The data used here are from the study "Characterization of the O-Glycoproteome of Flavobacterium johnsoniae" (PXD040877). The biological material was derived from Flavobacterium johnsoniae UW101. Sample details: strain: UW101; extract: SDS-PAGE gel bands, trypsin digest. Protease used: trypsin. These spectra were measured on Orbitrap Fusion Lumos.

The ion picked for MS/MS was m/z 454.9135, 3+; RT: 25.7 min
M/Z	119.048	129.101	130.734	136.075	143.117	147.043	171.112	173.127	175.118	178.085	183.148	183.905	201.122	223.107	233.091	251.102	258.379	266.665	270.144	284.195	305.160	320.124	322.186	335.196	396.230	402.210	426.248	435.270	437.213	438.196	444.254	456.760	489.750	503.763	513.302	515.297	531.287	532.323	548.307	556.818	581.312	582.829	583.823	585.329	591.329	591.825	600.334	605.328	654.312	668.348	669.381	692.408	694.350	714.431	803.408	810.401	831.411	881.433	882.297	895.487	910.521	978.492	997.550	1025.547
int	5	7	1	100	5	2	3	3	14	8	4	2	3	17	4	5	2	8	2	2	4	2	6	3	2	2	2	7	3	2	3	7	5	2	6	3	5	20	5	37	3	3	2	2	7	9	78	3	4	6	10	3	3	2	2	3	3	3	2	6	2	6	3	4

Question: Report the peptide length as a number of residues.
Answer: A total of 11 residues.

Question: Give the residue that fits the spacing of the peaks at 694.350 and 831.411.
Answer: The gap comes to 137.061. The residue that fits is histidine (H), residue mass 137.059.

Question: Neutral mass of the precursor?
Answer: The m/z less the proton mass (1.00728), all multiplied by 3, is 1361.719 Da.

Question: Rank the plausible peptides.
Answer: YSSLSRHPLFR
Confidence in the match: very high

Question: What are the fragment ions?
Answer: 136.08 imm(Y), 600.33 y10++, 556.82 y9++, 532.32 y4+, 223.11 a2+, 175.12 y1+, 669.38 y5+, 591.83 y10-NH3++, 266.67 y4++, 435.27 y3+, 591.33 y10-H2O++, 456.76 y7++, 895.49 y7-NH3+, 322.19 y2+, 513.30 y8++, 251.10 b2+, 548.31 y9-NH3++, 305.16 y2-NH3+, 233.09 b2-H2O+, 831.41 b7+, 694.35 b6+, 515.30 y4-NH3+, 173.13 internal SL-CO, 335.20 y5++, 444.25 internal SLSR, 201.12 internal SL, 320.12 b3-H2O+, 803.41 a7+

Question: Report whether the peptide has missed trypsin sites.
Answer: Yes: after R6 (1 in all).

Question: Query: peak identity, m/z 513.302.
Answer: The ion at m/z 513.302 is y8++, corresponding to the last 8 residues (LSRHPLFR), charge 2+.

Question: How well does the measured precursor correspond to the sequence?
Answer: Against the calculated m/z of 454.9141, the error is -1.3 ppm.